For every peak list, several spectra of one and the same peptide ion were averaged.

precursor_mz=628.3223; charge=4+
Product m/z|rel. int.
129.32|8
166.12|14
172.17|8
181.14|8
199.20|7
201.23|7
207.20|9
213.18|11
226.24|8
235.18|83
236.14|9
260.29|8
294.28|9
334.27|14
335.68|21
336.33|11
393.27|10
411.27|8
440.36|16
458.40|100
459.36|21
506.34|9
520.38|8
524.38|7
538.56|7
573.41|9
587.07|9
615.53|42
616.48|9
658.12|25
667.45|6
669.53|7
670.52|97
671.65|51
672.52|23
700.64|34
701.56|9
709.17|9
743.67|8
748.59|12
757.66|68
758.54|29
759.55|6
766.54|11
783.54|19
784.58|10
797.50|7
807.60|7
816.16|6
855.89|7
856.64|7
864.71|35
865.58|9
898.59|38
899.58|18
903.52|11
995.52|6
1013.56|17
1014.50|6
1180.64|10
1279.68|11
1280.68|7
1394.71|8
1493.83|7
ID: PHVADFVHGPDGLGNVDLPDPTIK
Match confidence: 99%
Chemical formula: C113H172N30O35 | Calculated mass: 2509.2601 Da | Matched intensity: 68% | Order not fixed by the main ion series: P1-H2, A4-D5, V7-H8, G9-D11, L13-G14, I23-K24
Fragment annotation: {"y3^2": 181.14, "a2": 207.20, "b2": 235.18, "y2": 260.29, "b3": 334.27, "y6^2": 335.68, "y4-H2O": 440.36, "y4": 458.40, "y4 13C": 459.36, "b5": 520.38, "b16^3": 538.56, "y5": 573.41, "b11^2": 587.07, "b12^2": 615.53, "b6": 667.45, "y6": 670.52, "y6 13C": 671.65, "b14^2": 700.64, "b15-H2O^2 or b7-H2O": 748.59, "b15^2": 757.66, "b7 or y7-NH3": 766.54, "y7": 783.54, "y7 13C": 784.58, "b17^2": 864.71, "y8": 898.59, "y8 13C": 899.58, "b8": 903.52}

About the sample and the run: Taxonomy: Zea mays. Ions fragmented via HCD. Fragments were measured at unit resolution, so match them within 0.5 m/z.